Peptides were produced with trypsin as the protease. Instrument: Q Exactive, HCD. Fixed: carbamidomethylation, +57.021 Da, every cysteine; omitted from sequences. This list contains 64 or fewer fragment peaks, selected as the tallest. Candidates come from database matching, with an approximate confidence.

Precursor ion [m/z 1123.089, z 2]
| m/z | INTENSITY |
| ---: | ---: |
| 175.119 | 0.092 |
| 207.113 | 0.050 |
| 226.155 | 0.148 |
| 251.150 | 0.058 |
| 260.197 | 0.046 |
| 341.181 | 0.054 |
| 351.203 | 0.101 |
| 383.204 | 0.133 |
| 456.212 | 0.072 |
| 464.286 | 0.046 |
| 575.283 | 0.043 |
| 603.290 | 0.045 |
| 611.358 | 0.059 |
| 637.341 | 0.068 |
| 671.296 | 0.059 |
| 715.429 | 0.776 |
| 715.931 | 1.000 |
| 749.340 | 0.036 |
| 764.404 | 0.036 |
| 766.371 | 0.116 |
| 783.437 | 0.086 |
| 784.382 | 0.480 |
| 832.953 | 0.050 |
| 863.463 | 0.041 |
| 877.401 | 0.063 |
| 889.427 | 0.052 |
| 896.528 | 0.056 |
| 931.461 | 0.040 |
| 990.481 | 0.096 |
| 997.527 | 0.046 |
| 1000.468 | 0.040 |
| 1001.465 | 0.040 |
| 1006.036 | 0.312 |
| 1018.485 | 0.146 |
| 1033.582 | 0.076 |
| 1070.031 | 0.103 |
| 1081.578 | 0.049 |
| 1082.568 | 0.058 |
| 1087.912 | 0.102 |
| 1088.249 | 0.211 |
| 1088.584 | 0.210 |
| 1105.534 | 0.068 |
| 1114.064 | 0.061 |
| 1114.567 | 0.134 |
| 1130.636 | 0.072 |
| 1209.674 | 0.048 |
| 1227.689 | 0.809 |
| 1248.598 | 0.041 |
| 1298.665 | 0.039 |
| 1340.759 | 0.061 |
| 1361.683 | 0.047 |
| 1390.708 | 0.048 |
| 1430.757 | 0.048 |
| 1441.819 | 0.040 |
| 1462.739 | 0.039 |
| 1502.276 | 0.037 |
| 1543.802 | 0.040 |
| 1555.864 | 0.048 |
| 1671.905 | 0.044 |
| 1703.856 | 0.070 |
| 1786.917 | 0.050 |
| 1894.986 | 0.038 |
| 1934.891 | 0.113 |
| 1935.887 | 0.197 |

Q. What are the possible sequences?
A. SFPKDDNTLPPHLTAFIGFK
Match confidence: 99%
Competing matches: -

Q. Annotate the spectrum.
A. 207.113 [a2] | 341.181 [int. PKD] | 351.203 [y3] | 456.212 [int. PKDD] | 464.286 [y4] | 575.283 [b5] | 611.358 [y5] | 671.296 [int. PKDDNT] | 783.437 [y7] | 896.528 [y8] | 997.527 [y18-NH3^2+] | 1000.468 [b9-H2O] | 1001.465 [b9-NH3] | 1006.036 [y18^2+] | 1018.485 [b9] | 1033.582 [y9] | 1114.567 [p-NH3^2+] | 1130.636 [y10] | 1209.674 [y11-H2O] | 1227.689 [y11] | 1441.819 [y13] | 1462.739 [b13] | 1555.864 [y14] | 1894.986 [b17]

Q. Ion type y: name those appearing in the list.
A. y3, y4, y5, y7, y8, y9, y10, y11, y13, y14 and y18.

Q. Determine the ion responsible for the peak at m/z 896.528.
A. m/z 896.528 is assigned as y8, that is, the last 8 residues (LTAFIGFK), charge 1+.